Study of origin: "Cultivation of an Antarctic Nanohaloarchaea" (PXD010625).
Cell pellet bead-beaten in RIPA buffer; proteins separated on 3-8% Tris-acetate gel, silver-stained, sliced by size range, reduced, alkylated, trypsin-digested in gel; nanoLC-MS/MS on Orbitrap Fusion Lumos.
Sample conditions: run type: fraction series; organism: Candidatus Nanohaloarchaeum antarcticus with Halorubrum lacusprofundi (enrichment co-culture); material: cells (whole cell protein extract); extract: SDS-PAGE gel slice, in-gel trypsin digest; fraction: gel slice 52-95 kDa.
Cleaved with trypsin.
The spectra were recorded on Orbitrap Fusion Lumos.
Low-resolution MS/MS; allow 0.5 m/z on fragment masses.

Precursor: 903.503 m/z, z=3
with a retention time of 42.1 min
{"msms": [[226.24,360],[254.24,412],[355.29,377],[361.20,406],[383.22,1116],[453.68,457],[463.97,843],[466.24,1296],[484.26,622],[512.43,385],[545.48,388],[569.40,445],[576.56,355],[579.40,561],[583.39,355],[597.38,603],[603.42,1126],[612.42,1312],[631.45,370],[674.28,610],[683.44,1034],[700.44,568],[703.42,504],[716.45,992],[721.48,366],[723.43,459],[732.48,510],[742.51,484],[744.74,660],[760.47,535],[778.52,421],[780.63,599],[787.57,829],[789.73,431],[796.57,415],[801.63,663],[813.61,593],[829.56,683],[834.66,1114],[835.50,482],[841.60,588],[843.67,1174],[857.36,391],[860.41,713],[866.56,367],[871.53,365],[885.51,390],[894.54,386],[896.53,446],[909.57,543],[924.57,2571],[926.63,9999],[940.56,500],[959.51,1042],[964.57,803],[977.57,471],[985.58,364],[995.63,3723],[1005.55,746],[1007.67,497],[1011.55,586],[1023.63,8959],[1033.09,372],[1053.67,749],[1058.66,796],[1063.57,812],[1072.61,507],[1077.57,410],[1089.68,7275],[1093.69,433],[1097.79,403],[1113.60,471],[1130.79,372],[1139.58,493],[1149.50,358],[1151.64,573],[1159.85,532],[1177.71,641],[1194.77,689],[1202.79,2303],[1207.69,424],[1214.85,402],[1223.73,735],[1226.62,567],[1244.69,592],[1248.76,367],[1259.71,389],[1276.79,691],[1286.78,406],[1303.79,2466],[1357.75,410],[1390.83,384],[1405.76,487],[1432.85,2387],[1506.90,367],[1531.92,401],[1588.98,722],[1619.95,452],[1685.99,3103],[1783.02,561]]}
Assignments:
361.20 → y3+
463.97 → y8++
603.42 → y5+
612.42 → b5+
683.44 → b6+
703.42 → b14++
716.45 → y6+
780.63 → b7+
829.56 → y7+
834.66 → y15-H2O++
843.67 → y15++
909.57 → y8-NH3+
924.57 → b9+
926.63 → y8+
940.56 → b18++
995.63 → a10+
1023.63 → b10+
1053.67 → b20++
1072.61 → y9-NH3+
1089.68 → y9+
1177.71 → b12+
1202.79 → y10+
1276.79 → b13+
1286.78 → y11-NH3+
1303.79 → y11+
1405.76 → b14+
1432.85 → y12+
1506.90 → b15+
1531.92 → y13+
1588.98 → y14+
1619.95 → b16+
1685.99 → y15+
1783.02 → b17+
Match: QRLVDAPSGVPGVETLYPLLLESVR (confidence 99%)
Modified residues: none | Monoisotopic mass: 2707.4909 Da | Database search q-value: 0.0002 | Observed mass: 2707.487 Da | Residues the ladder does not order: Q1-D5, S8-G9, L21-E22, S23-R25